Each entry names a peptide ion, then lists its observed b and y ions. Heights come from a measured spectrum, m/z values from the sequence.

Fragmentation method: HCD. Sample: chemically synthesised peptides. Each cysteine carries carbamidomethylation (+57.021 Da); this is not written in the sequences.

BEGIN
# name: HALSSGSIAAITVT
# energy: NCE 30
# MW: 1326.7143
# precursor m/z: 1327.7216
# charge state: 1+
Product m/z	Relative [%]	label
209.103	23	b2
322.187	20	b3
409.219	12	b4
496.251	6	b5
553.273	11	b6
640.305	31	b7
753.389	35	b8
824.426	66	b9
895.463	100	b10
1008.547	81	b11
1109.595	23	b12
1190.663	24	y13
1208.663	27	b13
END

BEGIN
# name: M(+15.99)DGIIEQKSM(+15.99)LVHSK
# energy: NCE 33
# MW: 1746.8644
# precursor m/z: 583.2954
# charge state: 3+
Product m/z	Relative [%]	label
147.113	34	y1
234.145	37	y2
263.070	70	b2
320.091	42	b3
371.204	44	y3
409.215	9	y7++
433.175	22	b4
470.272	15	y4
473.263	19	y8++
537.292	30	y9++
601.814	46	y10++
658.356	100	y11++
689.341	6	b12++
714.898	15	y12++
730.392	9	y6
743.408	44	y13++
757.871	9	b13++
800.922	22	y14++
817.424	48	y7
945.519	22	y8
1073.577	8	y9
1202.620	8	y10
END

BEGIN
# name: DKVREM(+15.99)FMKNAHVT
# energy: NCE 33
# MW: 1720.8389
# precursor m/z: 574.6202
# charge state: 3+
Product m/z	Relative [%]	label
110.071	29	imm. H
120.066	26	y1
219.134	36	y2
244.129	14	b2
250.153	4	b4++
314.674	5	b5++
335.188	2	y6++
343.198	10	b3
356.193	21	y3
388.192	7	b6++
400.708	3	y7++
427.230	6	y4
461.726	12	b7++
474.242	3	y8++
499.299	2	b4
527.246	7	b8++
541.273	37	y5
547.760	3	y9++
591.294	5	b9++
628.341	8	b5
669.368	19	y6
683.834	9	b11++
690.332	7	y11++
739.866	21	y12++
752.363	100	b12++
775.377	5	b6
800.408	8	y7
801.898	3	b13++
922.445	6	b7
1053.486	6	b8
END

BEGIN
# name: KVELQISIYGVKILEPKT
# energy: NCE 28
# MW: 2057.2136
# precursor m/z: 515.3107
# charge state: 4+
Product m/z	Relative [%]	label
120.066	6	y1
228.171	3	b2
248.160	5	y2
299.682	19	b5++
345.213	43	y3
356.224	3	b6++
357.213	10	b3
383.229	10	y10+++
399.740	16	b7++
414.763	3	y7++
420.924	4	y11+++
449.934	1	y12+++
464.297	3	y8++
470.297	25	b4
474.256	5	y4
487.629	2	y13+++
492.808	36	y9++
566.324	2	b10++
574.340	100	y10++
587.340	5	y5
598.356	60	b5
630.882	37	y11++
674.398	79	y12++
700.424	6	y6
711.440	18	b6
730.940	28	y13++
736.448	2	b13++
798.472	11	b7
828.519	5	y7
911.556	6	b8
984.609	5	y9
1147.672	3	y10
END

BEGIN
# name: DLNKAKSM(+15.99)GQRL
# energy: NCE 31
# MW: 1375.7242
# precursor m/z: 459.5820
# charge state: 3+
Product m/z	Relative [%]	label
132.102	6	y1
229.118	34	b2
288.203	5	y2
343.161	5	b3
354.179	3	y6++
379.214	3	b7++
418.226	18	y7++
453.745	57	y8++
471.256	2	b4
473.283	60	y4
517.792	65	y9++
542.293	9	b5
574.814	100	y10++
620.318	14	y5
631.356	5	y11++
670.388	4	b6
707.350	51	y6
835.445	26	y7
906.483	26	y8
END

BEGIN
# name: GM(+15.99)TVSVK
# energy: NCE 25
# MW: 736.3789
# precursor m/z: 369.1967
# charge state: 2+
Product m/z	Relative [%]	label
147.113	55	y1
205.064	25	b2
246.181	8	y2
306.112	3	b3
333.213	29	y3
340.686	18	y6++
432.282	23	y4
533.329	100	y5
END

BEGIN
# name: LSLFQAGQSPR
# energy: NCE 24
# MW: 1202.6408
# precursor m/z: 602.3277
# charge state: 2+
Product m/z	Relative [%]	label
175.119	2	y1
201.123	20	b2
272.172	20	y2
314.207	22	b3
359.204	30	y3
372.193	10	y7++
445.728	31	y8++
461.276	16	b4
487.262	9	y4
502.270	42	y9++
544.284	77	y5
545.786	13	y10++
589.334	13	b5
615.321	100	y6
660.372	11	b6
717.393	2	b7
743.379	93	y7
845.452	5	b8
890.448	67	y8
932.484	5	b9
1003.532	16	y9
1029.536	1	b10
1090.564	8	y10
END

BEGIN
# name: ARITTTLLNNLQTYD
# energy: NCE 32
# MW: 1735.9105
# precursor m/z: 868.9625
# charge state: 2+
Product m/z	Relative [%]	label
134.045	4	y1
297.108	47	y2
341.230	7	b3
379.232	7	b7++
398.156	18	y3
435.774	11	b8++
442.277	13	b4
492.795	9	b9++
526.214	10	y4
543.325	13	b5
549.817	54	b10++
606.359	45	b11++
644.373	28	b6
720.912	6	b13++
757.457	84	b7
802.444	8	b14++
870.541	84	b8
984.584	58	b9
1098.627	100	b10
1211.711	81	b11
1339.769	70	b12
1440.817	16	b13
END

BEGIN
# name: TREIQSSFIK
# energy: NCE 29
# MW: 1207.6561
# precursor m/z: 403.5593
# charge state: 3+
Product m/z	Relative [%]	label
147.113	39	y1
194.103	5	b3++
204.136	1	y3++
258.156	16	b2
260.197	31	y2
314.674	2	b5++
358.190	2	b6++
387.199	100	b3
407.265	14	y3
494.297	21	y4
500.283	77	b4
581.329	73	y5
628.341	12	b5
709.388	6	y6
END

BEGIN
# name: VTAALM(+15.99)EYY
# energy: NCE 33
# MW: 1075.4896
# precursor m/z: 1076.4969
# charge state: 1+
Product m/z	Relative [%]	label
182.081	23	y1
201.123	15	b2
272.160	37	b3
343.198	100	b4
345.145	27	y2
456.282	56	b5
474.187	6	y3
603.317	37	b6
621.222	22	y4
732.360	38	b7
734.307	5	y5
895.423	6	b8
END

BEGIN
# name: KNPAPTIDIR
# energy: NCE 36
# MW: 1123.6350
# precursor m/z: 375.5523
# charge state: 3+
Product m/z	Relative [%]	label
175.119	27	y1
206.121	1	b4++
243.145	8	b2
288.203	100	y2
340.198	10	b3
393.229	6	y7++
403.230	20	y3
411.235	16	b4
508.288	1	b5
516.314	5	y4
609.336	2	b6
617.362	6	y5
714.414	4	y6
END

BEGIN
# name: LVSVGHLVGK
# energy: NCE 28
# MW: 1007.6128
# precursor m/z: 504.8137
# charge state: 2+
Product m/z	Relative [%]	label
147.113	13	y1
204.134	13	y2
213.160	40	b2
300.192	7	b3
303.203	4	y3
398.737	28	y8++
416.287	4	y4
448.272	17	y9++
593.341	10	b6
610.367	18	y6
709.436	9	y7
796.468	100	y8
END